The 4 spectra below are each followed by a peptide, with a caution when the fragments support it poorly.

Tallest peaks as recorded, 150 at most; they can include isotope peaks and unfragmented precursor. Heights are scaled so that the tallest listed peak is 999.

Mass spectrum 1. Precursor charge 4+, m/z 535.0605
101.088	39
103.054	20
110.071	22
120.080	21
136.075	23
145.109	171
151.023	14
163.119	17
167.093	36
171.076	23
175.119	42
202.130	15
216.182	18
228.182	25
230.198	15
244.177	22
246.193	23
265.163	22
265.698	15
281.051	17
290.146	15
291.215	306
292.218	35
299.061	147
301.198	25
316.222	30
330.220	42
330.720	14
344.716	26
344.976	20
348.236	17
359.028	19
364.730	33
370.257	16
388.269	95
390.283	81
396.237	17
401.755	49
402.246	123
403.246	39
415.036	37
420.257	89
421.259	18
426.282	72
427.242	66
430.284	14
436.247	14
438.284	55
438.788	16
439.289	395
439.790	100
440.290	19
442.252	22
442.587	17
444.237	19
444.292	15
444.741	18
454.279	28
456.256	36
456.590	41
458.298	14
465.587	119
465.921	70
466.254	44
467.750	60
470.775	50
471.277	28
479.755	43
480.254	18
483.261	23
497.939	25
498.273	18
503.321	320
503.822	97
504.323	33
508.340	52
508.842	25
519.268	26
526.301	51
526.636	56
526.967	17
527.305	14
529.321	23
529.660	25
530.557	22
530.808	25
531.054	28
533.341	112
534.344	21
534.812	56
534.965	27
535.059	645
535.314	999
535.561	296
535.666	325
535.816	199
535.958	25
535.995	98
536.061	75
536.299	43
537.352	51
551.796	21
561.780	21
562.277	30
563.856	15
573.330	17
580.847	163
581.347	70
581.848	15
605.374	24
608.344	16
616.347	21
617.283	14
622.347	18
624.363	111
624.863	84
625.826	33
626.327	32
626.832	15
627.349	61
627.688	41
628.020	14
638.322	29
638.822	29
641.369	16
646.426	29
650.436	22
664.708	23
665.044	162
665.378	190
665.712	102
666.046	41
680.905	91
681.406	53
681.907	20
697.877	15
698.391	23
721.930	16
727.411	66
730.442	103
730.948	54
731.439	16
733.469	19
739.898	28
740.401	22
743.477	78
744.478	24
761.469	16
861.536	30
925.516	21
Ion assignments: y1 +K(+144.10) 291.215, y2 +E 420.257, y3 +L 533.341, y4 +L 646.426, y5 +P 743.477, y6++ +K(+144.10) 508.340, y9++ +C(+57.02)C(+57.02)E(+14.02) 739.898, y11+++ +K(+144.10)E 627.349, b2++ +(+144.10)-LK(+144.10) 265.698, b3++ +E 330.220, b6++ +C(+57.02)C(+57.02)E(+14.02) 561.780, b7++ +K(+144.10) 697.877, b7+++ 465.587, b8+++ +P 497.939, b10+++ +LL 573.330, b11+++ +E 616.347, y2-H2O 402.246, a1 230.198, precursor-H2O++++ 530.557, precursor-NH3++++ 530.808, precursor++++ 535.059, internal K(+144.10)EC(+57.02) 562.277, whole tag 145.109, y1 13C 292.218, b3++ 13C 330.720, y2-H2O 13C 403.246, y2 13C 421.259, b7+++ 13C 465.921, b7+++ 13C2 466.254, b8+++ 13C 498.273, y6++ 13C 508.842, precursor-NH3++++ 13C 531.054, y3 13C 534.344, precursor++++ 13C 535.314, precursor++++ 13C2 535.561, precursor++++ 13C3 535.816, y11+++ 13C 627.688, y11+++ 13C2 628.020, y9++ 13C 740.401, y5 13C 744.478
Putative IDs:
#1 (+144.10)-LK(+144.10)EC(+57.02)C(+57.02)E(+14.02)K(+144.10)PLLEK(+144.10) - 85%
#2 something else - 15%
Molecular formula: C83[13C]12H165N21[15N]4O25S2; Share of listed intensity explained: 43%; Backbone bonds with an ion: 9 of 11

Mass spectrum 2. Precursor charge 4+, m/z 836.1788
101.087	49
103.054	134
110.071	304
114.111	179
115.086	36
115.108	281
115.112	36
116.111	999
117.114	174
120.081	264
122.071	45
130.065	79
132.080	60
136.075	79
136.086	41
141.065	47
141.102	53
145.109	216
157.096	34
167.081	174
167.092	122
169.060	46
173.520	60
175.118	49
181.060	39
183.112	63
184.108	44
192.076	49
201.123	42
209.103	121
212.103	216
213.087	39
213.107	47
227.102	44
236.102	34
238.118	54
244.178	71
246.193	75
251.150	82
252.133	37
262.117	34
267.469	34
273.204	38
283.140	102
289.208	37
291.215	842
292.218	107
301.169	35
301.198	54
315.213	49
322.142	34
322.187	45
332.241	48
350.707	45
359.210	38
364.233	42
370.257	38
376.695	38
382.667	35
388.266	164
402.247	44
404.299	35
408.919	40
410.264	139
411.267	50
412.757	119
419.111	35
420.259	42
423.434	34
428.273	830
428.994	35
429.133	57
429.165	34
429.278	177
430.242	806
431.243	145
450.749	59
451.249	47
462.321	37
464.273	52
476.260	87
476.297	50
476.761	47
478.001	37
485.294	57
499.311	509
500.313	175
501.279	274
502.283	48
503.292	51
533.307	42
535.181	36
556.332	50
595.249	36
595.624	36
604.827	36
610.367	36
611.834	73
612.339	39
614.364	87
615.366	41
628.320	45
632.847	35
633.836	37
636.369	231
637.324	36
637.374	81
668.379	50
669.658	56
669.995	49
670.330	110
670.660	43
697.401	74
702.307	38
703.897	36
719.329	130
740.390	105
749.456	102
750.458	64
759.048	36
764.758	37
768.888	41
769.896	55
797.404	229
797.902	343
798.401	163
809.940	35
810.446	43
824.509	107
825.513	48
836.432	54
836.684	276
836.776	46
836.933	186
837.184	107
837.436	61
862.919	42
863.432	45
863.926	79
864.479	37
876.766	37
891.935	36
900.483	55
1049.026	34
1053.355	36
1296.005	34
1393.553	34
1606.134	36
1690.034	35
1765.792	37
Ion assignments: y1 +K(+144.10) 291.215, y2 +H 428.273, y3 +A 499.311, y4 +H 636.369, y5 +L 749.456, y6 +D 864.479, y7++ +S 476.260, y10++ +SAL 611.834, y11++ +L 668.379, y12++ +A 703.897, b1 +(+144.10)-V 244.178, b2 +A 315.213, b3 +D 430.242, b4 +A 501.279, b5 +L 614.364, b8 +TNA 900.483, b11++ +VAH(+57.02) 632.847, b14++ +VDD 797.404, b15++ +M 862.919, y1-H2O 273.204, y2-H2O 410.264, b6-H2O 697.401, a3 402.247, internal LS-H2O 183.112, internal PN-CO 184.108, internal LS 201.123, internal HA 209.103, internal PN 212.103, internal LH 251.150, internal PNA 283.140, internal LHA 322.187, imm(H) 110.071, whole tag 145.109, reporter ion 114.111, reporter ion 115.108, reporter ion 115.112, reporter ion 116.111, reporter ion 117.114, internal PN 13C 213.107, y1 13C 292.218, y2-H2O 13C 411.267, b3 13C 431.243, y7++ 13C 476.761, y3 13C 500.313, b4 13C 502.283, y10++ 13C 612.339, b5 13C 615.366, y4 13C 637.374, y5 13C 750.458, b14++ 13C 797.902, b14++ 13C2 798.401
Putative IDs:
#1 (+144.10)-VADALTNAVAH(+57.02)VDDMPNALSALSDLHAHK(+144.10) - 60%
#2 something else - 40%

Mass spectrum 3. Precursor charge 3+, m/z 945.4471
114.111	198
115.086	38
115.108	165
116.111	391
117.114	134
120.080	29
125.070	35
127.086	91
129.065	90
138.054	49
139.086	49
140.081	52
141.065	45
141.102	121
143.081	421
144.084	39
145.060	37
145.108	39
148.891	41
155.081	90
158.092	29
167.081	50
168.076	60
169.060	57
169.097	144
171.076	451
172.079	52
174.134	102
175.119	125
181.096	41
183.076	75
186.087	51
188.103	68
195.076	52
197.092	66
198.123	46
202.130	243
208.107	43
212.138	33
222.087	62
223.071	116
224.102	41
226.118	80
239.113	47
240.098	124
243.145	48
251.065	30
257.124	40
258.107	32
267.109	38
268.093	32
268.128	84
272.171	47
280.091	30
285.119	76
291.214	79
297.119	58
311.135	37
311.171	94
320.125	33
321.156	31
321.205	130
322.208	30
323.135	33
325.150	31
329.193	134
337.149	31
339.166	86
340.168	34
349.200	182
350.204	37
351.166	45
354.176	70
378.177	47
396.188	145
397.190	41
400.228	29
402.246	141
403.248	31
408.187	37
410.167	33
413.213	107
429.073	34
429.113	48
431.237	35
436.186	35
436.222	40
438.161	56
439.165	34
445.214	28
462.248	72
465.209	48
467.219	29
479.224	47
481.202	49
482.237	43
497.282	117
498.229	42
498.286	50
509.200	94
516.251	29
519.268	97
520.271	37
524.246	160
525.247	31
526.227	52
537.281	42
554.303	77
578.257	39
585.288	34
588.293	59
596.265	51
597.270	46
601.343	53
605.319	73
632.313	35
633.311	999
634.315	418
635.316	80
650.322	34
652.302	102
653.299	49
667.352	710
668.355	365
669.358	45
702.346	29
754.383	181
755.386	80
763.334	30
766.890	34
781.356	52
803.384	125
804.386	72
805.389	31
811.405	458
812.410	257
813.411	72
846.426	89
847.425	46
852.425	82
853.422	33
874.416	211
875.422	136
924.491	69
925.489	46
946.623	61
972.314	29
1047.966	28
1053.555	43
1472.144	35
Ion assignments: y1 +R 175.119, y2 +P 272.171, y3 +G 329.193, y4 +A 400.228, y5 +P 497.282, y6 +G 554.303, y7 +P(+15.99) 667.352, y8 +S 754.383, y9 +G 811.405, y10 +I 924.491, y19++ 852.425, b1 +(+144.10)-G 202.130, b2 +F 349.200, b3 +P(+15.99) 462.248, b4 +G 519.268, b5 +N 633.311, b7 +P(+15.99)G 803.384, b8 +A 874.416, y1-NH3 158.092, y6-NH3 537.281, y7-NH3 650.322, a1 174.134, a2 321.205, a5 605.319, a8 846.426, internal GP-CO 127.086, internal GA 129.065, internal PA-CO 141.102, internal P(+15.99)G-CO 143.081, internal GS 145.060, internal GP 155.081, internal PA 169.097, internal P(+15.99)G 171.076, internal GQ 186.087, internal GPA 226.118, internal P(+15.99)GS-H2O 240.098, internal QQ 257.124, internal P(+15.99)GS 258.107, internal P(+15.99)GP 268.128, internal P(+15.99)GN 285.119, internal P(+15.99)GPA 339.166, internal PAGQ 354.176, internal P(+15.99)GPAG 396.188, internal PAGQQ 482.237, internal P(+15.99)GPAGQ 524.246, internal P(+15.99)GNP(+15.99)GA 526.227, imm(F) 120.080, whole tag 145.108, reporter ion 114.111, reporter ion 115.108, reporter ion 116.111, reporter ion 117.114, internal P(+15.99)G-CO 13C 144.084, internal P(+15.99)G 13C 172.079, a2 13C 322.208, internal P(+15.99)GPA 13C 340.168, b2 13C 350.204, internal P(+15.99)GPAG 13C 397.190, y5 13C 498.286, b4 13C 520.271, internal P(+15.99)GPAGQ 13C 525.247, b5 13C 634.315, b5 13C2 635.316, y7 13C 668.355, y7 13C2 669.358, y8 13C 755.386, b7 13C 804.386, b7 13C2 805.389, y9 13C 812.410, y9 13C2 813.411, a8 13C 847.425, b8 13C 875.422, y10 13C 925.489
Putative IDs:
#1 (+144.10)-GFP(+15.99)GNP(+15.99)GAP(+15.99)GSP(+15.99)GPAGQQGAIGSP(+15.99)GPAGPR - 35%
#2 something else - 65%

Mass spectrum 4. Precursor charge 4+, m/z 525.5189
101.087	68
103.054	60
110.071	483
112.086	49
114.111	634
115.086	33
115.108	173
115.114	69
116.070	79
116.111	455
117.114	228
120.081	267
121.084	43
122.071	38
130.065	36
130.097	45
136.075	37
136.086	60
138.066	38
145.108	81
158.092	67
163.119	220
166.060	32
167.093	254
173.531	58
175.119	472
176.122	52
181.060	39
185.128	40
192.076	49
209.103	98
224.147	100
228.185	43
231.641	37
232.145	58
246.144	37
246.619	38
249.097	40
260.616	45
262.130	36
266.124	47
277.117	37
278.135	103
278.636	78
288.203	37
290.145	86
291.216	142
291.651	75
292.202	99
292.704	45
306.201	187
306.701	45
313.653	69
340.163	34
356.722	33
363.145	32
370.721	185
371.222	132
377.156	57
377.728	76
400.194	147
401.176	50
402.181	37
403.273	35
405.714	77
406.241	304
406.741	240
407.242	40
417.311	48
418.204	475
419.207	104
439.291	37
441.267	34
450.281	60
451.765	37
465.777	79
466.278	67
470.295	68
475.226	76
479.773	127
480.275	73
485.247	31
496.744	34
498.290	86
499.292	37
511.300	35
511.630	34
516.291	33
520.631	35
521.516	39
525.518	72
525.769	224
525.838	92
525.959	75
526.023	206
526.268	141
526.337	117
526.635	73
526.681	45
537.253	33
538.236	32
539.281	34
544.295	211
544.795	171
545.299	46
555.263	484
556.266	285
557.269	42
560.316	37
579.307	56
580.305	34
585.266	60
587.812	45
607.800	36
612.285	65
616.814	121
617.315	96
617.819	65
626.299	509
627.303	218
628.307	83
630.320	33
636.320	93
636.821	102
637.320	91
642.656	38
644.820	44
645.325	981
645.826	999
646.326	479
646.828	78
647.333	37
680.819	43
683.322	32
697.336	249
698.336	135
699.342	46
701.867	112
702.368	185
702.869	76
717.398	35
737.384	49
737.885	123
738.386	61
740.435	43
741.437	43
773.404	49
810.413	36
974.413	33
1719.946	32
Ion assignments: y1 +R 175.119, y2 +D 290.145, y3 +Q 418.204, y4 +H 555.263, y4++ 278.135, y5 +A 626.299, y5++ 313.653, y6 +A 697.336, y7 +L 810.413, y7++ 405.714, b1 +(+144.10)-K(+144.10) 417.311, b2++ +H(+57.02) 306.201, b3 +E 740.435, b3++ 370.721, b4++ +A 406.241, b5++ +F 479.773, b6++ +E 544.295, b7++ +S 587.812, b8++ +D 645.325, b9++ +L 701.867, b10++ +A 737.384, y1-NH3 158.092, y3-H2O 400.194, y3-NH3 401.176, y4-H2O 537.253, y4-NH3 538.236, y6-H2O++ 340.163, b7-NH3++ 579.307, b8-H2O++ 636.320, b8-NH3++ 636.821, precursor++++ 525.518, internal LA 185.128, internal AH 209.103, internal HQ 266.124, internal FE 277.117, imm(H) 110.071, imm(R-NH3) 112.086, imm(F) 120.081, whole tag 145.108, reporter ion 114.111, reporter ion 115.108, reporter ion 115.114, reporter ion 116.111, reporter ion 117.114, imm(F) 13C 121.084, y1 13C 176.122, y4++ 13C 278.636, b2++ 13C 306.701, b3++ 13C 371.222, b4++ 13C 406.741, b4++ 13C2 407.242, y3 13C 419.207, b5++ 13C 480.275, b6++ 13C 544.795, b6++ 13C2 545.299, y4 13C 556.266, y4 13C2 557.269, y5 13C 627.303, y5 13C2 628.307, b8-NH3++ 13C 637.320, b8++ 13C 645.826, b8++ 13C2 646.326, b8++ 13C3 646.828, y6 13C 698.336, y6 13C2 699.342, b9++ 13C 702.368, b9++ 13C2 702.869
Putative IDs:
#1 (+144.10)-K(+144.10)H(+57.02)EAFESDLAAHQDR - 70%
#2 something else - 30%

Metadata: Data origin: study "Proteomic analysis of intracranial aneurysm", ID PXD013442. In terms of species, the sample is from Homo sapiens. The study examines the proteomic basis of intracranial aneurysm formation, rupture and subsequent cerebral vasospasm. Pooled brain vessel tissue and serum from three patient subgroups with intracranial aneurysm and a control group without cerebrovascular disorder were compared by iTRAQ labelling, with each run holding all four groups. Recorded for this sample: material: brain vessel tissue; groups in itraq mix: control and three intracranial aneurysm subgroups (pooled). The protease here was trypsin. Run on LTQ Orbitrap, fragmented with HCD.